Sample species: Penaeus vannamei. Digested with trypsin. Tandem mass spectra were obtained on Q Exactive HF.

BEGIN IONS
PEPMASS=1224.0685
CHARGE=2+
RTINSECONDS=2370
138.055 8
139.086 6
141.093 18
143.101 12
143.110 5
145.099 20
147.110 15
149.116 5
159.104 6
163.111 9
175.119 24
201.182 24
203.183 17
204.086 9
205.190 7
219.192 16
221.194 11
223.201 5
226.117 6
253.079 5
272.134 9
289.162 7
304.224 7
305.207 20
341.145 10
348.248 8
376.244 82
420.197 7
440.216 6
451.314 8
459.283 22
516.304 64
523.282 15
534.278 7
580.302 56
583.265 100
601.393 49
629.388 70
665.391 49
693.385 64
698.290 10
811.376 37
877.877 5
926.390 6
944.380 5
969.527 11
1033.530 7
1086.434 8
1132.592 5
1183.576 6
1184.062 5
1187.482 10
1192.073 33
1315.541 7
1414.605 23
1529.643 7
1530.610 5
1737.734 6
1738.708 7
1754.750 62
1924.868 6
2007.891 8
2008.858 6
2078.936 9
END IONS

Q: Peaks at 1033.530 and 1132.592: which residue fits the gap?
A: A residue mass of 99.068, that of valine (V), matches the observed gap of 99.062.

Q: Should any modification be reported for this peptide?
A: Yes, the peptide is modified: an iTRAQ 8-plex tag on the N-terminus, oxidation on M2 and carbamidomethylation on C11.

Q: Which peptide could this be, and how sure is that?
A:
* [iTRAQ8plex]-AM[Oxidation]GIPQDVQTC[Carbamidomethyl]DIDYMNR, probability 99%

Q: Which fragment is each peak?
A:
175.119	y1
289.162	y2
420.197	y3
583.265	y4
698.290	y5
811.376	y6
926.390	y7
1086.434	y8
1187.482	y9
1315.541	y10
1414.605	y11
1529.643	y12
1754.750	y14
877.877	y14^2
1924.868	y16
376.244	b1
523.282	b2
580.302	b3
693.385	b4
1033.530	b7
1132.592	b8
272.134	y2-17
1737.734	y14-17
2007.891	y17-64
459.283	b2-64
629.388	b4-64
969.527	b7-64
348.248	a1
665.391	a4
1192.073	precursor-64^2
226.117	int PQ
341.145	int PQD
440.216	int PQDV